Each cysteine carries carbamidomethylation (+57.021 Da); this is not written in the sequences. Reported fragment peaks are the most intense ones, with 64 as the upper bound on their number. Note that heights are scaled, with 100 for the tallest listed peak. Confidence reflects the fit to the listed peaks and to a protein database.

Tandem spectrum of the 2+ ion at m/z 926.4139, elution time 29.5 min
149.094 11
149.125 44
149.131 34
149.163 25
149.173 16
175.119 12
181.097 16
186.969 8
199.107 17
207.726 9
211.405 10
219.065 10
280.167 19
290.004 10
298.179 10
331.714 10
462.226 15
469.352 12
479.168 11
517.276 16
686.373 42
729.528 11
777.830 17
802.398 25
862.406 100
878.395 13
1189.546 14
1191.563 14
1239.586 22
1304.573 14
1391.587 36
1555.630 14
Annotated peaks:
y1 +R	175.119
y4 +ESA	462.226
y7 +PKD	802.398
y10 +EEE	1189.546
y11 +D	1304.573
y12 +S	1391.587
y13++ +Y	777.830
b2 +PT	199.107
b3 +V	298.179
b2-H2O	181.097
b3-H2O	280.167
Suggested sequence: PTVYSDEEEPKDESAR
Conf.: 0.99
Mods: none
Chemical formula: C77H118N20O33
Monoisotopic mass: 1850.8170 Da
Matched intensity: 31%
Bonds covered: 8 of 15
Precursor neutral mass: 1850.813 Da
Cleavage: one end was not made by the enzyme
Residues the ladder does not order: P1-T2, P10-D12, E13-A15

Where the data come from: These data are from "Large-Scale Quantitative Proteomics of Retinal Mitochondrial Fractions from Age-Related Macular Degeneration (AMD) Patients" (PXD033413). The sample derives from Homo sapiens. Sample details: material: retinal pigment epithelium, organelle-enriched fraction; clinical group: early AMD (Minnesota Grading System stage 2). Enzyme: trypsin. Instrument of acquisition: Orbitrap Fusion Lumos.